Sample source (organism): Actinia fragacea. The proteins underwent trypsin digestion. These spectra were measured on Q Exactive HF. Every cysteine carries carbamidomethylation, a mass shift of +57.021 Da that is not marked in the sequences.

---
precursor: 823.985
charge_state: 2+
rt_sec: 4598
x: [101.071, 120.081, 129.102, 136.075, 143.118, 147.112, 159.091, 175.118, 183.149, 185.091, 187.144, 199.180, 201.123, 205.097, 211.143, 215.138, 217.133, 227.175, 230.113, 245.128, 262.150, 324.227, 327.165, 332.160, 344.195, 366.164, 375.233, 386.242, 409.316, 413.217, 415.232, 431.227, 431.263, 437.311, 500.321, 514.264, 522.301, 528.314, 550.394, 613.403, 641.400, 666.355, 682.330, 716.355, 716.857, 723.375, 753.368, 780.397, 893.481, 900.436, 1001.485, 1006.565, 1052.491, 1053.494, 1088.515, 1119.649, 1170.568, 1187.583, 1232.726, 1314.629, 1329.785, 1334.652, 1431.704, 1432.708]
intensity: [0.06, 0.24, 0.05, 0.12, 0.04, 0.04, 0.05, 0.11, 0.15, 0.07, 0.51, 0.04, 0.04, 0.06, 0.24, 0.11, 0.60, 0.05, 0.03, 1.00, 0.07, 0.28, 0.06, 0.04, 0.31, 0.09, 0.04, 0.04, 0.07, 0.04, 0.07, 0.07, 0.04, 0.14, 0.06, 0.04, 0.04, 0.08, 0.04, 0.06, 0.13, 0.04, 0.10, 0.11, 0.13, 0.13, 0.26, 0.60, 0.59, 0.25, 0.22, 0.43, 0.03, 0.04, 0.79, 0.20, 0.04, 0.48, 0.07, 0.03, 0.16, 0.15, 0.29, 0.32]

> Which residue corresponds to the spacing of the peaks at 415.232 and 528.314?
Taking the difference yields 113.082, in agreement with leucine or isoleucine (L/I), residue mass 113.084.

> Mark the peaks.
{"y1 +R": 175.118, "y6": 666.355, "y7 +G": 723.375, "y8 +G": 780.397, "y9 +L": 893.481, "y10 +I": 1006.565, "y11 +L": 1119.649, "y12 +L": 1232.726, "y13 +P": 1329.785, "b2 +FG": 205.097, "b4 +LP": 415.232, "b5 +L": 528.314, "b6 +L": 641.400, "a5": 500.321, "a6": 613.403, "internal LPL": 324.227, "internal LPLL": 437.311, "internal PLLIL": 550.394, "F immonium": 120.081, "Y immonium": 136.075}

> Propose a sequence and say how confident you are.
FGLPLLILGGGGYTIR
P(correct): 0.99
Looks chimeric with: TIPFVSTFACFLSR/2 at m/z 823.43, with b2 215.138, y2 262.150, y3 375.233, y4 522.301, y5 682.330, y6 753.368, y7 900.436, y8 1001.485, y9 1088.515, y10 1187.583, y11 1334.652, y12 1431.704